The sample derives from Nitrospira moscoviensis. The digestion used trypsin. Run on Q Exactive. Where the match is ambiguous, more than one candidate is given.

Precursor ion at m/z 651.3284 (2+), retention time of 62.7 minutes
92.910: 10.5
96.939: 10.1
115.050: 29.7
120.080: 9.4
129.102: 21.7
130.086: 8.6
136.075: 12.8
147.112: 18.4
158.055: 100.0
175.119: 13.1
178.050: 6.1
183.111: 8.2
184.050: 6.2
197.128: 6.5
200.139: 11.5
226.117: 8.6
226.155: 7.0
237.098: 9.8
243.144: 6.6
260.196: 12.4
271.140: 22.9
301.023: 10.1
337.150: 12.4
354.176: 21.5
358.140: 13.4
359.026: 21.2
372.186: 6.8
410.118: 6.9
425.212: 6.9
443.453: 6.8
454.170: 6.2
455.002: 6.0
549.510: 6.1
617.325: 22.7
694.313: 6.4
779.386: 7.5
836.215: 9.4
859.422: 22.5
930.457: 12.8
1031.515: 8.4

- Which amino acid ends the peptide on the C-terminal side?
  Lysine, K.

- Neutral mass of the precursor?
  Result 1300.642 Da; calc: (m/z − 1.00728) × 2.

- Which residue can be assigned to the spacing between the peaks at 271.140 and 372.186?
  Gap of 101.046 observed, consistent with residue mass 101.048 for threonine (T).

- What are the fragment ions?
  y1 +K 147.112, y2 +I 260.196, y5 +PME 617.325, y10 1031.515, b1 +[+43.0058]-N 158.055, b2 +I 271.140, b3 +T 372.186, y1-H2O 129.102, y1-NH3 130.086, b3-H2O 354.176, b4-H2O 425.212, a2 243.144, int(PME) 358.140

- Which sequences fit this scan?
  [+43.0058]-NITAGANPMEIK - 0.90

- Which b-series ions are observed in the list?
  b1, b2 and b3.